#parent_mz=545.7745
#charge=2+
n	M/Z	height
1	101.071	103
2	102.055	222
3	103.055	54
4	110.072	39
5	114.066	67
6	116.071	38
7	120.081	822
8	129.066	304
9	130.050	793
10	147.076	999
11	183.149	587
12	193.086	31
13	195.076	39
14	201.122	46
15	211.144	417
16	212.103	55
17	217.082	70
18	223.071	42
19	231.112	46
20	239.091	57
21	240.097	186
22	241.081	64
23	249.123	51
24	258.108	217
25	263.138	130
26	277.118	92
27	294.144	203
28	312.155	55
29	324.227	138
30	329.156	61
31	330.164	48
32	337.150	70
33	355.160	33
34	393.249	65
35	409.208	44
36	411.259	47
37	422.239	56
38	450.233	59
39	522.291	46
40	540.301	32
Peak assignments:
147.076	y1
294.144	y2
258.108	b2
355.160	b3
129.066	y1-18
130.050	y1-17
277.118	y2-17
240.097	b2-18
241.081	b2-17
337.150	b3-18
450.233	b4-18
102.055	a1
183.149	internal-PI-28
201.122	internal-LS
211.144	internal-PI
217.082	internal-SE
312.155	internal-LSE-18
324.227	internal-PIL
330.164	internal-LSE
411.259	internal-PILS
540.301	internal-PILSE
101.071	Q immonium
120.081	F immonium
Top candidate: EQPILSEFQ (0.98)
PTMs: none; Elemental formula: C49H75N11O17; Calculated monoisotopic mass: 1089.5342 Da; Bonds covered: 4 of 8; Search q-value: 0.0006; Neutral mass: 1089.534 Da; Residues whose order the peaks leave open: E1-Q2, I4-E7

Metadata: This sample is of Rattus norvegicus origin. Sample details: method: nanoLC-MS/MS, data-dependent acquisition, label-free. Digest: trypsin.